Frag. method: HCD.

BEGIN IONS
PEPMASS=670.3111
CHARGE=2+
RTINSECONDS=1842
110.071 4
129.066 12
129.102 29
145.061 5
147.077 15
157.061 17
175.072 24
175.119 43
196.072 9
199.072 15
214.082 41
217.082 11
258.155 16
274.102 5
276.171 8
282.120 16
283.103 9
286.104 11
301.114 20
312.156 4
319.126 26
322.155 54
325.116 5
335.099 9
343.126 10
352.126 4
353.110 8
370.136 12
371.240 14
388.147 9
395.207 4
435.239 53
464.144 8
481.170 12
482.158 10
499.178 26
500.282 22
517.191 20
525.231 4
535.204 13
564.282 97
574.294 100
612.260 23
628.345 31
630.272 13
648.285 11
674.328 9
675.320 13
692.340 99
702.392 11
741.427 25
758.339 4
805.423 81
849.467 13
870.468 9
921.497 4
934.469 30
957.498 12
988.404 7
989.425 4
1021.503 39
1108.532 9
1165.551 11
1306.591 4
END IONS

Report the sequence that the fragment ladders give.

Precursor neutral mass is 1338.608 Da (m/z 670.3111, charge state 2+).

y ladder (C-terminus first), start = water + proton (19.018):
y1 175.119: +156.101 = R
y2 322.155: +147.036 = M(+15.99)
y3 435.239: +113.084 = L/I
y4 564.282: +129.043 = E
y5 692.340: +128.058 = Q
y6 805.423: +113.083 = L/I
y7 934.469: +129.046 = E
y8 1021.503: +87.034 = S
y9 1108.532: +87.029 = S
y10 1165.551: +57.019 = G
MH+ minus the last y ion: 174.06 = tentatively S + S

Reading from the N-terminal end, the b series starts at a proton (1.007):
b2 175.072: +174.065 = tentatively S + S
b4 319.126: +144.054 = a mass that would fit G + S
b6 535.204: +216.078 = a mass that would fit D + T, or E + S
b7 648.285: +113.081 = L/I

Reading, N- to C-terminus: (174.065 Da)GSSELQELM[Oxidation]R (unresolved stretches are given as masses). Any L could be I.

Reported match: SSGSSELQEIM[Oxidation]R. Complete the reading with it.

174.065 = SS (calculated 174.064)
Whole peptide: calculated 1338.609 Da, measured 1338.608.

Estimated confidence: almost certain
Identified fragments: 692.34 -> y5, 564.28 -> y4, 805.42 -> y6, 322.16 -> y2, 435.24 -> y3, 175.12 -> y1, 214.08 -> b3-H2O, 1021.50 -> y8, 628.35 -> y5-CH4SO, 934.47 -> y7, 319.13 -> b4, 741.43 -> y6-CH4SO, 175.07 -> b2, 500.28 -> y4-CH4SO, 517.19 -> b6-H2O, 301.11 -> b4-H2O, 157.06 -> b2-H2O, 258.16 -> y2-CH4SO, 199.07 -> int. SE-H2O, 147.08 -> a2, 371.24 -> y3-CH4SO, 675.32 -> y5-NH3, 535.20 -> b6, 630.27 -> b7-H2O, 957.50 -> y8-CH4SO, 1165.55 -> y10, 648.29 -> b7, 217.08 -> int. SE, 870.47 -> y7-CH4SO, 388.15 -> b5-H2O, 1108.53 -> y9, 674.33 -> y5-H2O, 145.06 -> int. SG, 758.34 -> b8-H2O